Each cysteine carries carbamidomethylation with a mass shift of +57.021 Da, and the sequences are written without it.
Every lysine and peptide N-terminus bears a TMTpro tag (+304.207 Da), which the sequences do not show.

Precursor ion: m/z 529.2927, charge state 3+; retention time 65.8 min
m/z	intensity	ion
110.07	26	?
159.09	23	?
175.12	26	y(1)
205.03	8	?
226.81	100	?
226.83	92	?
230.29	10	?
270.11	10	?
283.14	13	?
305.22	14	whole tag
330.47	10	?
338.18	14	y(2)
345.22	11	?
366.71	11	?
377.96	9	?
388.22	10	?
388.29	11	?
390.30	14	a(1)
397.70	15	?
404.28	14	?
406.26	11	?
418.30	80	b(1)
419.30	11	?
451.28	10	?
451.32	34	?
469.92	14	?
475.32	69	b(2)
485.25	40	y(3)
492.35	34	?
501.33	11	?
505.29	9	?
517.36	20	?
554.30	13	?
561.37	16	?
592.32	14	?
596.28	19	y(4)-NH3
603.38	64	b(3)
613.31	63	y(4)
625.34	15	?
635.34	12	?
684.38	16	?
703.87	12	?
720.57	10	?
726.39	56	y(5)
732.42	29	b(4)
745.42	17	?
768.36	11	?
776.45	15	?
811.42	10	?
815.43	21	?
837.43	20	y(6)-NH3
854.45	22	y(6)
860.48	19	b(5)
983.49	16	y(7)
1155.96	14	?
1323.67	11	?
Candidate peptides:
1) IGQEQLQFYR | 99%
Modified residues: only the fixed ones
Molecular formula: C66[13C]7H113N17[15N]2O20
Calculated mass: 1584.8585 Da
Backbone bonds with an ion: 9 of 9
Measured neutral mass: 1584.856 Da

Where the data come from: Protein digestion was performed with trypsin. Measurements were performed with Orbitrap Fusion Lumos as the instrument.